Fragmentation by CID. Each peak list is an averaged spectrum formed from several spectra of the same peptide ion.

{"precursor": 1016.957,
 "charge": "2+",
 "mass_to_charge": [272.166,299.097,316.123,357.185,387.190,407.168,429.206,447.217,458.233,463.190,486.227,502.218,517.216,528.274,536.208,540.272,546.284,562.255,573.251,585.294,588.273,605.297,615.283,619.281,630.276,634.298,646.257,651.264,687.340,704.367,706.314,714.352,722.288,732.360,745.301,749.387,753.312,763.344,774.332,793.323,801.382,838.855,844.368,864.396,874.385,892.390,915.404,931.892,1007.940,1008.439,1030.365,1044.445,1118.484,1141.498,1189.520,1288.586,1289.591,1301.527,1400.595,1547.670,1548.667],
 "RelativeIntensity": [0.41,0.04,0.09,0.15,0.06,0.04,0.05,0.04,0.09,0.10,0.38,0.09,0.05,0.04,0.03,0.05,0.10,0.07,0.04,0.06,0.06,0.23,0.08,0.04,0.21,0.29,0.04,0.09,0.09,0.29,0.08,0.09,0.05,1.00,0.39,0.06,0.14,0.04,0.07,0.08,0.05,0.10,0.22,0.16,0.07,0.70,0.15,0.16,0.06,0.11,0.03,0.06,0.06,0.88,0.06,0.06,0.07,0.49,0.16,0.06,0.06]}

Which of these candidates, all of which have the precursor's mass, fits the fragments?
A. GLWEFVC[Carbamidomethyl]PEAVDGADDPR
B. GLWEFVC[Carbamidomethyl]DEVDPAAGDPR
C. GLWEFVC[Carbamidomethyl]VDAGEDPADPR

Best fit: A

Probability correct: 0.99
Annotation: 732.36 (b6); 1141.50 (y11); 892.39 (b7); 1301.53 (y12); 272.17 (y2); 745.30 (y7); 486.23 (b4); 704.37 (a6); 844.37 (y8); 630.28 (y6); 931.89 (y16^2); 1400.60 (y13); 864.40 (a7); 915.40 (y9); 357.19 (b3); 1008.44 (parent-17^2); 463.19 (WEF internal); 838.86 (y15^2); 651.26 (y12^2); 316.12 (WE internal); 714.35 (b6-18); 458.23 (a4); 502.22 (y4); 615.28 (b5-18); 562.26 (WEFV internal); 1289.59 (b11 13C); 874.39 (b7-18); 774.33 (y14^2); 1548.67 (y14 13C); 1044.45 (y10); 1189.52 (b10); 1288.59 (b11); 1007.94 (parent-18^2); 1118.48 (b9); 387.19 (y3); 1547.67 (y14); 429.21 (LWE internal); 573.25 (y5); 407.17 (FVC[Carbamidomethyl] internal); 536.21 (EFVC[Carbamidomethyl] internal)